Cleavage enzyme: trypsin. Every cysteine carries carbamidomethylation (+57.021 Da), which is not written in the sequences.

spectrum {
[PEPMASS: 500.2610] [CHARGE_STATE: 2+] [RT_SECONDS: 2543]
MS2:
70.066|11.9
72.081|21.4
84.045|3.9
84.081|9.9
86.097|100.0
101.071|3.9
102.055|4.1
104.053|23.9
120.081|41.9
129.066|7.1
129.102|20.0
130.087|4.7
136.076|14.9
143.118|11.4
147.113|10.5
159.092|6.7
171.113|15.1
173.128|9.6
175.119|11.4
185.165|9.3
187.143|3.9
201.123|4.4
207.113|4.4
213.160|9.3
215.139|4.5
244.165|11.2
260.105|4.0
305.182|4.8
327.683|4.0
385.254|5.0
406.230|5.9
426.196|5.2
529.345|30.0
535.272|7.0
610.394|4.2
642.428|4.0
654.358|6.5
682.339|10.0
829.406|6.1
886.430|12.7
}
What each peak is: y1 at 147.113; y3 at 305.182; y4 at 406.230; y5 at 535.272; y6 at 682.339; y7 at 829.406; y8 at 886.430; b2 at 171.113; y1-H2O at 129.102; y1-NH3 at 130.087; a2 at 143.118; immonium E-H2O at 84.045; immonium K-NH3 at 84.081; immonium L/I at 86.097; immonium E at 102.055; immonium F at 120.081
Assignment: IGFFETTGK [high, 99%]
Calculated mass: 998.5073 Da; Intensity explained: 55%; Cleavages seen: 7 of 8; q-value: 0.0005; Measured neutral mass: 998.507 Da